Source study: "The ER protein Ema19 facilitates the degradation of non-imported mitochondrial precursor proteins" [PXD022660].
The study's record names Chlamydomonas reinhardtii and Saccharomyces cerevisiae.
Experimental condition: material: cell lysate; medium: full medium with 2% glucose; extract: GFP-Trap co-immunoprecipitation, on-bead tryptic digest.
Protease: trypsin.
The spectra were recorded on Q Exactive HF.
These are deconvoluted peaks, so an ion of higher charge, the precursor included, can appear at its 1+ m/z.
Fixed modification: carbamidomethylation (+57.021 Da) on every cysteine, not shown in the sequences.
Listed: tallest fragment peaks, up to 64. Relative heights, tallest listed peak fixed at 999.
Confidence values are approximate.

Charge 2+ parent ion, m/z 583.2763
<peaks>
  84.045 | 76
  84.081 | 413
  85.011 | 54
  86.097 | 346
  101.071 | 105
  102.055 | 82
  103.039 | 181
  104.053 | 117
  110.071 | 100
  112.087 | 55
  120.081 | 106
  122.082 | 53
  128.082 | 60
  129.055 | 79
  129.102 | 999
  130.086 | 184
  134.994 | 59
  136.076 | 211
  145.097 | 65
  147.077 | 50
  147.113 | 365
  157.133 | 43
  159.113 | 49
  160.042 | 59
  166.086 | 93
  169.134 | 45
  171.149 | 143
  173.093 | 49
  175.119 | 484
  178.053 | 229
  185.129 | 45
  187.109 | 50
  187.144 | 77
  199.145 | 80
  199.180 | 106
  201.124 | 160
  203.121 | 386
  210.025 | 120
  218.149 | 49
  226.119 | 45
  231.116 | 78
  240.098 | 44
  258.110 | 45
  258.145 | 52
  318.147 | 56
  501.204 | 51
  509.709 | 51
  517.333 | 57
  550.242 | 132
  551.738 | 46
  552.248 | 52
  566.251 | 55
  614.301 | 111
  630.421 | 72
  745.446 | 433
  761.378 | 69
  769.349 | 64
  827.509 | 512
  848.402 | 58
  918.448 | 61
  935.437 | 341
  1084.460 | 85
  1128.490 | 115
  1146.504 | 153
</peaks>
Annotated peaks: 175.119 (y1+), 614.301 (y5+), 761.378 (y6+), 848.402 (y7+), 935.437 (y8+), 231.116 (b2+), 318.147 (b3+), 552.248 (b5+), 203.121 (a2+), 84.045 (immonium Q-NH3), 101.071 (immonium Q), 104.053 (immonium M), 110.071 (immonium H), 112.087 (immonium R-NH3), 120.081 (immonium F)
Top candidate: MVSSFSQSHR
P(correct): 0.99
Elemental formula: C48H76N16O16S; Precursor error: +3.0 ppm; Matched intensity: 25%; Cleavages seen: 5 of 9; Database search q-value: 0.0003; Taxon: Saccharomyces cerevisiae